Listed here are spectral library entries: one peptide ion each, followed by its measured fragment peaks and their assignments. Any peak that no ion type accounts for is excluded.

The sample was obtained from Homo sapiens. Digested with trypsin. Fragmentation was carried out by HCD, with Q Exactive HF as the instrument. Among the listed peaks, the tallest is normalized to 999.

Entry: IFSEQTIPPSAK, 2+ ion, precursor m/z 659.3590
101.07 45 imm Q
102.06 40 imm E
120.08 236 imm F
129.10 66 y1-H2O
147.11 59 y1
187.14 35 internal TI-CO
189.09 38 internal SE-CO
201.12 37 y2-NH3
215.14 32 internal TI
217.08 58 internal SE
233.17 327 a2
261.16 150 b2
345.14 39 internal SEQ
348.19 39 b3
353.18 35 internal PPSA
402.24 69 y4
481.28 80 y5-H2O
499.29 999 y5
612.37 88 y6
688.33 46 b6-H2O
713.42 97 y7
824.45 49 y8-NH3
841.48 74 y8
970.52 49 y9
1057.55 198 y10
1204.62 36 y11
How sure: 99%

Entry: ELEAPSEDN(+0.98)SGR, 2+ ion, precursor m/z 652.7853
102.06 190 a1
175.12 60 y1
201.09 145 internal EA
215.14 444 a2
225.12 301 b2-H2O
232.14 33 y2
243.13 296 b2
319.17 497 y3
354.17 246 b3-H2O
372.18 201 b3
422.67 34 y8-H2O++
431.68 404 y8++
434.20 182 y4
467.20 84 y9++
549.23 97 y5
678.27 54 y6
765.30 170 y7
844.34 41 y8-H2O
862.35 999 y8
933.39 212 y9
1044.43 36 y10-H2O
1062.43 156 y10
How sure: 99%

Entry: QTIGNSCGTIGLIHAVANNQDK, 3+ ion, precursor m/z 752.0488
101.07 314 a1
110.07 388 imm H
129.10 209 y1-H2O
147.11 260 y1
202.12 319 a2
212.10 546 b2-H2O
230.11 488 b2
262.14 227 y2
325.19 224 b3-H2O
498.75 519 y9++
618.29 203 y5
640.34 302 y12++
689.32 546 y6
724.87 179 b15-H2O++
746.04 633 parent-H2O+++
775.92 323 y15++
788.39 512 y7
827.43 357 y16++
859.43 716 y8
870.94 432 y17++
947.96 309 y19-NH3++
956.47 643 y19++
996.49 999 y9
1013.02 330 y20++
1109.57 335 y10
1127.55 189 b12-H2O
1240.63 182 b13-H2O
1279.68 430 y12
How sure: 99%